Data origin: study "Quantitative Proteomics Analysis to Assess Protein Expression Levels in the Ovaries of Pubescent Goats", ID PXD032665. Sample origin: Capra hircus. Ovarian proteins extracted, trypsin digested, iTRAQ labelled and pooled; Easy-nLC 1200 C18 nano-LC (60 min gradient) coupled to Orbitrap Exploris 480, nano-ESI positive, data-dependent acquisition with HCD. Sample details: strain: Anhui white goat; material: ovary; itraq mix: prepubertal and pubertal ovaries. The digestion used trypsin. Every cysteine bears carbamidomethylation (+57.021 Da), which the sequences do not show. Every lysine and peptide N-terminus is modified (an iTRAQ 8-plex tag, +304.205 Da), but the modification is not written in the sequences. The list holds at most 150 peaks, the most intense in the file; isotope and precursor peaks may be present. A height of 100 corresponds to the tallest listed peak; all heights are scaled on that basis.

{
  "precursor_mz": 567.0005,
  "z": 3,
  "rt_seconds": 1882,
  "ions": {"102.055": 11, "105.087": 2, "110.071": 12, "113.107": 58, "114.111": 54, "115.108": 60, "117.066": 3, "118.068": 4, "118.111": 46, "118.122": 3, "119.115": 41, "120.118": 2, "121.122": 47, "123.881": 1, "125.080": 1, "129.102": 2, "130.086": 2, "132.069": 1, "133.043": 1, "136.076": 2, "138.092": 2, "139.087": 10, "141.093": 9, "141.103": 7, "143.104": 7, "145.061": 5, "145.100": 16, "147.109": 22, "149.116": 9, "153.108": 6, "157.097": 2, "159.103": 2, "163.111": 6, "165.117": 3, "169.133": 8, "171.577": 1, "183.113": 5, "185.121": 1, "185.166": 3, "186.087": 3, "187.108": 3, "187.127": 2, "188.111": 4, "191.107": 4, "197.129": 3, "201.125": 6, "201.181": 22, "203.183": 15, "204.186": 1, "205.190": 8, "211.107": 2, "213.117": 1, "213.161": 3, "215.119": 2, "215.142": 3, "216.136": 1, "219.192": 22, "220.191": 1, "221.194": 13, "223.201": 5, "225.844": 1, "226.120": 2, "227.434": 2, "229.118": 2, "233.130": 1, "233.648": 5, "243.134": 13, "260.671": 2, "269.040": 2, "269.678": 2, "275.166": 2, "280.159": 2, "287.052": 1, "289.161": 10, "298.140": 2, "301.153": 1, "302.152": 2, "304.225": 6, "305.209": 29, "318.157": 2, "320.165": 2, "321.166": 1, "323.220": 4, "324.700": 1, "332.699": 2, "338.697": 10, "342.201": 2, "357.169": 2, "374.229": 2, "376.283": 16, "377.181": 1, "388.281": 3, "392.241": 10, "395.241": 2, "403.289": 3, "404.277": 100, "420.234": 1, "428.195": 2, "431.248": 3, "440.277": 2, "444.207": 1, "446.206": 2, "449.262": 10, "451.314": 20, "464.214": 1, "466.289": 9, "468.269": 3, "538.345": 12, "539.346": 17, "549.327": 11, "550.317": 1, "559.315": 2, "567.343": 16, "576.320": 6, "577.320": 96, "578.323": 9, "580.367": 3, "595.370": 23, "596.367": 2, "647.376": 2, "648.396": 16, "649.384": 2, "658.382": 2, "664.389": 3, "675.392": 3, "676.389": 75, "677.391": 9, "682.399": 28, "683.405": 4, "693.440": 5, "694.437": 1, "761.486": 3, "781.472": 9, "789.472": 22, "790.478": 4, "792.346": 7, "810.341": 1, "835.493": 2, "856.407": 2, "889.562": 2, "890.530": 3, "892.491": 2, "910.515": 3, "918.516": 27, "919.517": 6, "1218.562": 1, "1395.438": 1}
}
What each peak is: [(451.314, "y1 +K"), (538.345, "y2 +S"), (269.678, "y2^2"), (595.370, "y3 +G"), (682.399, "y4 +S"), (781.472, "y5 +V"), (910.515, "y6 +E"), (392.241, "b1 +S"), (449.262, "b2 +G"), (577.320, "b3 +Q"), (676.389, "b4 +V"), (789.472, "b5 +L"), (918.516, "b6 +E"), (260.671, "y2-H2O^2"), (664.389, "y4-H2O"), (332.699, "y4-H2O^2"), (892.491, "y6-H2O"), (431.248, "b2-H2O"), (559.315, "b3-H2O"), (658.382, "b4-H2O"), (549.327, "a3"), (648.396, "a4"), (342.201, "int. VLE"), (102.055, "imm. E"), (305.209, "intact tag"), (113.107, "reporter"), (114.111, "reporter"), (115.108, "reporter"), (118.111, "reporter"), (118.122, "reporter"), (119.115, "reporter"), (120.118, "reporter"), (121.122, "reporter"), (578.323, "b3 M+1"), (677.391, "b4 M+1"), (683.405, "y4 M+1"), (790.478, "b5 M+1"), (919.517, "b6 M+1")]
Best candidate: SGQVLEVSGSK
Posterior probability: 0.99
Modifications: only the fixed ones; Monoisotopic mass: 1697.9773 Da; Error: +1.4 ppm; Backbone bonds with an ion: 10 of 10; Residues the ladder does not order: none